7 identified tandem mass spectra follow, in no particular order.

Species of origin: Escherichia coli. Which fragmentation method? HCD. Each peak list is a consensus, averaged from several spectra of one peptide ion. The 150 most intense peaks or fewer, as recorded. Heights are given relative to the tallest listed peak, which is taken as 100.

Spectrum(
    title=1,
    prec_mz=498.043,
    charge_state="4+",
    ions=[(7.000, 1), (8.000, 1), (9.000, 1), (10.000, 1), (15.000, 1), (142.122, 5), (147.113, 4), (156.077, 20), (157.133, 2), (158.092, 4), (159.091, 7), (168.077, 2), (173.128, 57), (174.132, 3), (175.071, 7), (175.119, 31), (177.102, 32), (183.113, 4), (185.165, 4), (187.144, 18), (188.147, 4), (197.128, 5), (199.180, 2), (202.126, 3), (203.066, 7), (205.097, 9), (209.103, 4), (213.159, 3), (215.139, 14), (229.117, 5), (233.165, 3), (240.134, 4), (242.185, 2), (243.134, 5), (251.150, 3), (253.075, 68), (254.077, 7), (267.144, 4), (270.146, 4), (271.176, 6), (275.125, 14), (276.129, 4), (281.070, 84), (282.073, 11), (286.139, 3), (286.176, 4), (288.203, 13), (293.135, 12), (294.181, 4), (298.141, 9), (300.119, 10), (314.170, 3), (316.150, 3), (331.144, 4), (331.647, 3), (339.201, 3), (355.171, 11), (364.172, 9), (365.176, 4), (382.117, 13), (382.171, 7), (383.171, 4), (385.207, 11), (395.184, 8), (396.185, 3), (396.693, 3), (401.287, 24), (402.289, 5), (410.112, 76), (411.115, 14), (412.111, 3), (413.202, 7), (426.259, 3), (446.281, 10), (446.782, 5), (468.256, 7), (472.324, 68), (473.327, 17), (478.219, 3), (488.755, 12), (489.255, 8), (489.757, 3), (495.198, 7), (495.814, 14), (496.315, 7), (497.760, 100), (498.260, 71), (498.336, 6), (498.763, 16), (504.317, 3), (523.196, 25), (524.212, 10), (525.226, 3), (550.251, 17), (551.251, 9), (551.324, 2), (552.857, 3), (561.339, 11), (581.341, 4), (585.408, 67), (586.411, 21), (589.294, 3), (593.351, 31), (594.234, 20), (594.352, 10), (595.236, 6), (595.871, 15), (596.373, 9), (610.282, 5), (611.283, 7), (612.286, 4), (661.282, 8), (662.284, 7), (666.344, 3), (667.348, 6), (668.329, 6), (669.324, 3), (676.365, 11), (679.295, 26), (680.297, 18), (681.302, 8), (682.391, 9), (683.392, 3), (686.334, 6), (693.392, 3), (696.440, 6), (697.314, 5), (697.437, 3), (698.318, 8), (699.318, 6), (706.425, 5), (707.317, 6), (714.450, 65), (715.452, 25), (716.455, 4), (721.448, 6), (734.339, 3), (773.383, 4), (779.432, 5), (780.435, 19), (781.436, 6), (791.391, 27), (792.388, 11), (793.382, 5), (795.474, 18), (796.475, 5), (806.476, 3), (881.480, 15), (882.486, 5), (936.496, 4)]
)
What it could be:
1. EKVEEAISLVGLKPLAHR, probability 90%
From protein: Iron(3+)-hydroxamate import ATP-binding protein FhuC (fhuC, P07821)
Fragment ions:
ion	m/z
y1	175.12
y5	593.35
y6	721.45
y8^2	446.28
y9^2	495.81
y11^2	595.87
b6	686.33
y1-NH3	158.09
b2-H2O	240.13
b3-H2O	339.20
b6-H2O	668.33
y8^2 isotope	446.78
y9^2 isotope	496.32
y5 isotope	594.35
y11^2 isotope	596.37
b6-H2O isotope	669.32

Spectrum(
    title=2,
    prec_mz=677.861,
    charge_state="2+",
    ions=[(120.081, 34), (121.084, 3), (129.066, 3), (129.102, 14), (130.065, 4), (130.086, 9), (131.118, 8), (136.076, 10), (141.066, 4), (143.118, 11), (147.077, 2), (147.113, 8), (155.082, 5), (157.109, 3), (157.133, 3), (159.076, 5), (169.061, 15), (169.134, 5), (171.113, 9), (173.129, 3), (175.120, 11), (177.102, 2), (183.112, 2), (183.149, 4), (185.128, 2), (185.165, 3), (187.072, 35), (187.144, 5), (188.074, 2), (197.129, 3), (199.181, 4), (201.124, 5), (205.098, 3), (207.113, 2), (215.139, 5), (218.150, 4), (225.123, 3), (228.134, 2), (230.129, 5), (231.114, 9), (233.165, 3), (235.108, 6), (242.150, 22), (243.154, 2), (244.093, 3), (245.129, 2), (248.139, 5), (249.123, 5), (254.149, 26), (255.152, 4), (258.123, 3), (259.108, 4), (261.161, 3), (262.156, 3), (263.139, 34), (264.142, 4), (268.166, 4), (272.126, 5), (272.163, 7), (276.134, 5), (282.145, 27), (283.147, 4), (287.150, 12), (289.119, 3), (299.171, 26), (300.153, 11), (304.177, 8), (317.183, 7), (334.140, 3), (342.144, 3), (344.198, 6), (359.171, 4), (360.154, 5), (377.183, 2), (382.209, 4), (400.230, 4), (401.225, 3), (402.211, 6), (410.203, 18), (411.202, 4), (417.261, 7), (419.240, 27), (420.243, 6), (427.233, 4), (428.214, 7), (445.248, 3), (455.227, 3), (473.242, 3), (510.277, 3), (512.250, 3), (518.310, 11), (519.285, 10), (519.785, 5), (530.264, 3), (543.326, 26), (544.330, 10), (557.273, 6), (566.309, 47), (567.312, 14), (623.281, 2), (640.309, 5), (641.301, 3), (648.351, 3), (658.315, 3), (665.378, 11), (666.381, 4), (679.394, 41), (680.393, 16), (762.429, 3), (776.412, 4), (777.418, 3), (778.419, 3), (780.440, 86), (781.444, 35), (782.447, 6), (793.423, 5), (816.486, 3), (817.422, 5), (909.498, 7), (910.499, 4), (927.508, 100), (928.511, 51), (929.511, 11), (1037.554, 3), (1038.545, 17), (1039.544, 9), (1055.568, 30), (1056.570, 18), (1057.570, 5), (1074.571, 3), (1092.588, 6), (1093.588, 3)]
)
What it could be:
1. EGLQFTLFRPF, probability 99%
From protein: Bifunctional polymyxin resistance protein ArnA (arnA, P77398)
Fragment ions:
ion	m/z
y2	263.14
y3	419.24
y4	566.31
y6	780.44
y7	927.51
y8	1055.57
b2	187.07
b3	300.15
b4	428.21
b9	1092.59
y2-H2O	245.13
y3-H2O	401.23
y3-NH3	402.21
y6-H2O	762.43
y6-NH3^2	382.21
y7-H2O	909.50
y8-H2O	1037.55
y8-NH3	1038.55
y8-H2O^2	519.29
b2-H2O	169.06
b3-H2O	282.15
b4-H2O	410.20
b5-H2O	557.27
b6-H2O	658.32
b9-H2O	1074.57
a2	159.08
a3	272.16
internal-GL-CO	143.12
internal-GL	171.11
internal-TL-CO	187.14
internal-TL-H2O	197.13
internal-TL	215.14
internal-FT-H2O	231.11
internal-LF-CO	233.17
internal-LQ	242.15
internal-QF-CO	248.14
internal-FT	249.12
internal-LF	261.16
internal-QF	276.13
internal-GLQ	299.17
internal-FR	304.18
internal-QFT-H2O	359.17
internal-QFT	377.18
internal-LFR	417.26
internal-TLFR	518.31
imm(F)	120.08
imm(F) isotope	121.08
b2 isotope	188.07
internal-LQ isotope	243.15
y2 isotope	264.14
b3-H2O isotope	283.15
b4-H2O isotope	411.20
y3 isotope	420.24
y8-H2O^2 isotope	519.79
y4 isotope	567.31
y6 isotope	781.44
y6 2nd isotope	782.45
y7-H2O isotope	910.50
y7 isotope	928.51
y7 2nd isotope	929.51
y8-NH3 isotope	1039.54
y8 isotope	1056.57
y8 2nd isotope	1057.57
b9 isotope	1093.59

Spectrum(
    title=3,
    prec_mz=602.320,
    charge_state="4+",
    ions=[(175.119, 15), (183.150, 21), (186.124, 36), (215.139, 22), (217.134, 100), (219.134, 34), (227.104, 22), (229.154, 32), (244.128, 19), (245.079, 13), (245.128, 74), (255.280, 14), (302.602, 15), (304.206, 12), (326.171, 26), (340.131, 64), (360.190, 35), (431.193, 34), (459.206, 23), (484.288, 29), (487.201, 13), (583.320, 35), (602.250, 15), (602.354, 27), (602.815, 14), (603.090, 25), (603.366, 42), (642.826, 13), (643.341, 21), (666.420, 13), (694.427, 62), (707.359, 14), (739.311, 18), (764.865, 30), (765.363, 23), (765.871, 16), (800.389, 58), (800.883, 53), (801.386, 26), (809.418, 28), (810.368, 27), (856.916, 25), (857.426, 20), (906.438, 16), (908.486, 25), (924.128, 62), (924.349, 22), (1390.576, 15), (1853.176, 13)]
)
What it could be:
1. DRLVPIIADEARTFGMEGLFR, probability 90%
From protein: Pyruvate dehydrogenase E1 component (aceE, P0AFG8)
Fragment ions:
ion	m/z
y1	175.12
y7	809.42
y11^2	642.83
y12^2	707.36
y13^2	764.87
y14^2	800.39
y15^2	856.92
b4	484.29
b6	694.43
internal-MEGL	431.19
y13^2 isotope	765.36
y13^2 2nd isotope	765.87
y14^2 isotope	800.88
y14^2 2nd isotope	801.39
y15^2 isotope	857.43

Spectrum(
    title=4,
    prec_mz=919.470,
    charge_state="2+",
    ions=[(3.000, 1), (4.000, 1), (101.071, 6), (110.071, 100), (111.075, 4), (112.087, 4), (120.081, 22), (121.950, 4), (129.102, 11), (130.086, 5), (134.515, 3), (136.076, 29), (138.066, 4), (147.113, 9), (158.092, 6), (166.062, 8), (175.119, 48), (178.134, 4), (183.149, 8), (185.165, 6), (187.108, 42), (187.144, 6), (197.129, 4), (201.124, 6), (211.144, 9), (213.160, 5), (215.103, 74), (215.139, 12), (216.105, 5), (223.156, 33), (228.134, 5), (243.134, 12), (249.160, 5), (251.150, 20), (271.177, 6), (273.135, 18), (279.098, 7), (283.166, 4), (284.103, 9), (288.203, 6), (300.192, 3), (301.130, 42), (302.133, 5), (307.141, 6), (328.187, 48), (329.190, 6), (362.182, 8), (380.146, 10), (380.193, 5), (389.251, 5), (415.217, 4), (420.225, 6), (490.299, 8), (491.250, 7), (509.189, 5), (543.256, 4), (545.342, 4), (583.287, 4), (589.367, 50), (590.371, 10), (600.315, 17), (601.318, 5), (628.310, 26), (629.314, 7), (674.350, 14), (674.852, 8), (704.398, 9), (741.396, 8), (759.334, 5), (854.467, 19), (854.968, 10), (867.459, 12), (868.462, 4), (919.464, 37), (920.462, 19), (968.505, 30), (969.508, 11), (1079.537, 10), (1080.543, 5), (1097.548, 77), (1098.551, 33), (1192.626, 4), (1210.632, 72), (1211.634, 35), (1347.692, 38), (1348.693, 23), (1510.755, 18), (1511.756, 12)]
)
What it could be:
1. DVIYHIETYDVTTIR, probability 99%
From protein: Asparagine synthetase B [glutamine-hydrolyzing] (asnB, P22106)
Fragment ions:
ion	m/z
y1	175.12
y2	288.20
y3	389.25
y4	490.30
y5	589.37
y6	704.40
y7	867.46
y8	968.51
y9	1097.55
y10	1210.63
y11	1347.69
y11^2	674.35
y12	1510.76
b2	215.10
b3	328.19
b4	491.25
b5	628.31
b6	741.40
y1-NH3	158.09
y2-NH3	271.18
y9-H2O	1079.54
y10-H2O	1192.63
a2	187.11
a3	300.19
a5	600.32
p^2	919.46
internal-VI-CO	185.17
internal-TI-CO	187.14
internal-TI-H2O	197.13
internal-VT	201.12
internal-VI	213.16
internal-TI	215.14
internal-HI-CO	223.16
internal-IE	243.13
internal-HI	251.15
internal-YH-CO	273.14
internal-YD	279.10
internal-YH	301.13
internal-HIE-H2O	362.18
internal-TYD	380.15
internal-HIE	380.19
internal-ETYD	509.19
internal-YHIE	543.26
imm(H)	110.07
imm(R-NH3)	112.09
imm(Y)	136.08
imm(H) isotope	111.08
b2 isotope	216.11
internal-YH isotope	302.13
b3 isotope	329.19
y5 isotope	590.37
a5 isotope	601.32
b5 isotope	629.31
y11^2 isotope	674.85
y7 isotope	868.46
y8 isotope	969.51
y9-H2O isotope	1080.54
y9 isotope	1098.55
y10 isotope	1211.63
y11 isotope	1348.69
y12 isotope	1511.76

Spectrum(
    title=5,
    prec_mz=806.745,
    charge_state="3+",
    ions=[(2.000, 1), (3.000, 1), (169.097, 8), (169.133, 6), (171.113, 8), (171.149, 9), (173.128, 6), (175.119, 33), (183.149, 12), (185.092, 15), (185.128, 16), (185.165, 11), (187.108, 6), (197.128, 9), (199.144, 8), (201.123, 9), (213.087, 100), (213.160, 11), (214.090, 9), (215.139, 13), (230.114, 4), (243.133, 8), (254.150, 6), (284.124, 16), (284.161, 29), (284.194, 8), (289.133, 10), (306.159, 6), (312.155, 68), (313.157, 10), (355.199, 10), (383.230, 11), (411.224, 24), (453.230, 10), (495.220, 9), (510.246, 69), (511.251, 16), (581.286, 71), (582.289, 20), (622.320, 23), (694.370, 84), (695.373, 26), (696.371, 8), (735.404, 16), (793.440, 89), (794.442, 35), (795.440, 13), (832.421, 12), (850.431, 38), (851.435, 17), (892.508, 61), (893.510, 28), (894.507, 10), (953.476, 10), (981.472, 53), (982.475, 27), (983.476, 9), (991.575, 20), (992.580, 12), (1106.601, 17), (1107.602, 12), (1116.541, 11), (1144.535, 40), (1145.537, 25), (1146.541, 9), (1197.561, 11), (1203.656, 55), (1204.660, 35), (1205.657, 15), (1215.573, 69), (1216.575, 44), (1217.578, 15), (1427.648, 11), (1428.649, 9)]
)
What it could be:
1. ELIHEIDMYAPDVVVLAGFMR, probability 99%
From protein: Phosphoribosylglycinamide formyltransferase (purN, P08179)
Fragment ions:
ion	m/z
y1	175.12
y2	306.16
y3	453.23
y4	510.25
y5	581.29
y6	694.37
y7	793.44
y8	892.51
y9	991.58
y10	1106.60
y11	1203.66
b2	243.13
b5	622.32
b6	735.40
b7	850.43
b8	981.47
b9	1144.54
b10	1215.57
b12	1427.65
y2-NH3	289.13
b7-H2O	832.42
b10-H2O	1197.56
a2	215.14
a8	953.48
a9	1116.54
internal-AP	169.10
internal-VV-CO	171.15
internal-PD-CO	185.09
internal-LA	185.13
internal-VL-CO	185.17
internal-VV	199.14
internal-PD	213.09
internal-VL	213.16
internal-APD	284.12
internal-VLA	284.19
internal-PDV	312.16
internal-PDVV	411.22
internal-HEID	495.22
internal-PD isotope	214.09
internal-PDV isotope	313.16
y4 isotope	511.25
y5 isotope	582.29
y6 isotope	695.37
y6 2nd isotope	696.37
y7 isotope	794.44
y7 2nd isotope	795.44
b7 isotope	851.44
y8 isotope	893.51
y8 2nd isotope	894.51
b8 isotope	982.48
b8 2nd isotope	983.48
y9 isotope	992.58
y10 isotope	1107.60
b9 isotope	1145.54
b9 2nd isotope	1146.54
y11 isotope	1204.66
y11 2nd isotope	1205.66
b10 isotope	1216.58
b10 2nd isotope	1217.58
b12 isotope	1428.65

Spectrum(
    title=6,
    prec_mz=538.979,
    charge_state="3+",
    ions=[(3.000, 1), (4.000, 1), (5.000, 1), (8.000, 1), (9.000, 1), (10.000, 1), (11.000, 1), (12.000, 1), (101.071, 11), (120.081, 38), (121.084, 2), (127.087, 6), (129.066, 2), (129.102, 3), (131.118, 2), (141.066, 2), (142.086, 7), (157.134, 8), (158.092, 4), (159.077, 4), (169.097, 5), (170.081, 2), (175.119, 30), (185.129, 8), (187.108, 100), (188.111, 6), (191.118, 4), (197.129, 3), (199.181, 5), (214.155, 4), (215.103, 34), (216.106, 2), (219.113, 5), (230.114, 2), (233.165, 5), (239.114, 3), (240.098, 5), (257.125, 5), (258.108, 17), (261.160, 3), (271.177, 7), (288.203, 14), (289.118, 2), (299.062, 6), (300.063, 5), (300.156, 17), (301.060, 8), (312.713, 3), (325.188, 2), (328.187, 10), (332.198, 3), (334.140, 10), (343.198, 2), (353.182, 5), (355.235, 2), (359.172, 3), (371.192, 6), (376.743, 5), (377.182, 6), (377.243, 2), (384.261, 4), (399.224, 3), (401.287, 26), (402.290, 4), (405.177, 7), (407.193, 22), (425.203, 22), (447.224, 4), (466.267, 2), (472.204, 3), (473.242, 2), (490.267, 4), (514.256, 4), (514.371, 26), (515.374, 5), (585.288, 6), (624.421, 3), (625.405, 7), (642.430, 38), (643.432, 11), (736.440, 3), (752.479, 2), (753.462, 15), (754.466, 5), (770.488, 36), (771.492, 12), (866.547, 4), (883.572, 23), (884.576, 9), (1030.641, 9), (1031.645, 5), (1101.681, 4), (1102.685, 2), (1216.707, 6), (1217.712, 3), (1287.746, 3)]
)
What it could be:
1. DVIADAFLQQILLR, probability 99%
From protein: Isocitrate dehydrogenase [NADP] (icd, P08200)
Fragment ions:
ion	m/z
y1	175.12
y2	288.20
y3	401.29
y4	514.37
y5	642.43
y6	770.49
y7	883.57
y8	1030.64
y9	1101.68
y10	1216.71
y11	1287.75
b2	215.10
b3	328.19
b4	399.22
b5	514.26
b6	585.29
y1-NH3	158.09
y2-NH3	271.18
y3-NH3	384.26
y5-NH3	625.41
y6-NH3	753.46
y7-NH3	866.55
a2	187.11
internal-IA-CO	157.13
internal-IA	185.13
internal-AF-CO	191.12
internal-AF	219.11
internal-FL-CO	233.17
internal-QQ	257.13
internal-ADA	258.11
internal-FL	261.16
internal-IAD	300.16
internal-AFL	332.20
internal-DAF	334.14
internal-QIL	355.24
internal-IADA	371.19
internal-ADAF	405.18
internal-DAFL	447.22
imm(Q)	101.07
imm(F)	120.08
imm(F) isotope	121.08
a2 isotope	188.11
b2 isotope	216.11
y3 isotope	402.29
y4 isotope	515.37
y5 isotope	643.43
y6-NH3 isotope	754.47
y6 isotope	771.49
y7 isotope	884.58
y8 isotope	1031.65
y9 isotope	1102.69
y10 isotope	1217.71

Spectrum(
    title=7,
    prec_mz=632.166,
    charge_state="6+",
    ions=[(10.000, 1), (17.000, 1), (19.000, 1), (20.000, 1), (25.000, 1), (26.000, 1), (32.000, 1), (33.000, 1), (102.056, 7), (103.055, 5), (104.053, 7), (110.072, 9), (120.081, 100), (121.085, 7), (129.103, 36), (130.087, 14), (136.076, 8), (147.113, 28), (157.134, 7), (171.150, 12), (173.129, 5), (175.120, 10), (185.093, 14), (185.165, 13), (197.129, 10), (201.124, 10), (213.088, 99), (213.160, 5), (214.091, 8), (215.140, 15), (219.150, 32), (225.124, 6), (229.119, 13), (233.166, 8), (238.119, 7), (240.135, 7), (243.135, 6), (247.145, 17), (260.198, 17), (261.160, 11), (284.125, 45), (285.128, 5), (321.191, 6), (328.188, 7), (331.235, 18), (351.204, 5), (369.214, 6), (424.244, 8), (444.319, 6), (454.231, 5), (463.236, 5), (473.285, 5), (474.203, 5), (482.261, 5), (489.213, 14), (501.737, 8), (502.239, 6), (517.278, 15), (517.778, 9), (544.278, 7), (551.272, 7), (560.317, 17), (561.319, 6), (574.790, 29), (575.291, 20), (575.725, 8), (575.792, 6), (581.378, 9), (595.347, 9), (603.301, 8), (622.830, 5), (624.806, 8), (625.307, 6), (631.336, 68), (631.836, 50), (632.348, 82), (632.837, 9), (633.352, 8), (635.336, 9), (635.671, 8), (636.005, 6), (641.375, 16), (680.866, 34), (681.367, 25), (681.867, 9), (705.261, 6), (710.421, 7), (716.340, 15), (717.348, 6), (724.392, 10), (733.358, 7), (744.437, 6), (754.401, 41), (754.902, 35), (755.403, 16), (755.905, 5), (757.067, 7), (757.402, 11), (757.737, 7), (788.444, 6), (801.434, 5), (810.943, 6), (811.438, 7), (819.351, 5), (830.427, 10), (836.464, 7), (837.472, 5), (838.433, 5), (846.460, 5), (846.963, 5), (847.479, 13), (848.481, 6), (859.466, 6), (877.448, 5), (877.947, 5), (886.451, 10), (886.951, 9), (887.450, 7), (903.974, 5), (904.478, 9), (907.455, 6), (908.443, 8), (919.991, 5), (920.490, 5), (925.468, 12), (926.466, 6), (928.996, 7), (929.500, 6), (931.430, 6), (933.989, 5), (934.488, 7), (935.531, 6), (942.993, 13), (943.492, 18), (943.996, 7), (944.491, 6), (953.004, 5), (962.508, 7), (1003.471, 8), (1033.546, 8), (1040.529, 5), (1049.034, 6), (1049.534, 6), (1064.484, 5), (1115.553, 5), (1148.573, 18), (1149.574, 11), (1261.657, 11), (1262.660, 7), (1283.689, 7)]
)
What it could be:
1. ELEKLENSLGGIKDMGGLPDALFVIDADHEHIAIK, probability 99%
From protein: Small ribosomal subunit protein uS2 (rpsB, P0A7V0)
Fragment ions:
ion	m/z
y1	147.11
y2	260.20
y3	331.24
y4	444.32
y5	581.38
y6	710.42
y7	847.48
y7^2	424.24
y8	962.51
y9	1033.55
y9^2	517.28
y10	1148.57
y10^2	574.79
y11	1261.66
y12^2	680.87
y13^2	754.40
y14^2	810.94
y15^2	846.46
y16^2	903.97
y17^3	635.34
b2	243.14
b12	1283.69
b17^2	886.45
b18^2	942.99
b20^2	1049.03
b31^3	1115.55
y1-H2O	129.10
y1-NH3	130.09
b2-H2O	225.12
b4-H2O	482.26
b5-H2O	595.35
b6-H2O	724.39
b7-H2O	838.43
b8-H2O	925.47
b8-H2O^2	463.24
b17-H2O^2	877.45
b18-H2O^2	933.99
b18-NH3^2	934.49
b20-NH3^2	1040.53
a1	102.06
a2	215.14
internal-SL-CO	173.13
internal-PD-CO	185.09
internal-VI-CO	185.17
internal-SL	201.12
internal-PD	213.09
internal-VI	213.16
internal-FV-CO	219.15
internal-ID	229.12
internal-LF-CO	233.17
internal-FV	247.15
internal-LF	261.16
internal-PDA	284.13
internal-VID	328.19
internal-PDALF	544.28
imm(M)	104.05
imm(H)	110.07
imm(F)	120.08
imm(F) isotope	121.09
internal-PD isotope	214.09
internal-PDA isotope	285.13
y9^2 isotope	517.78
y10^2 isotope	575.29
y10^2 2nd isotope	575.79
y17^3 isotope	635.67
y17^3 2nd isotope	636.01
y12^2 isotope	681.37
y12^2 2nd isotope	681.87
y13^2 isotope	754.90
y13^2 2nd isotope	755.40
y13^2 3rd isotope	755.91
y14^2 isotope	811.44
y15^2 isotope	846.96
y7 isotope	848.48
b17-H2O^2 isotope	877.95
b17^2 isotope	886.95
b17^2 2nd isotope	887.45
y16^2 isotope	904.48
b8-H2O isotope	926.47
b18^2 isotope	943.49
b18^2 2nd isotope	944.00
b18^2 3rd isotope	944.49
b20^2 isotope	1049.53
y10 isotope	1149.57
y11 isotope	1262.66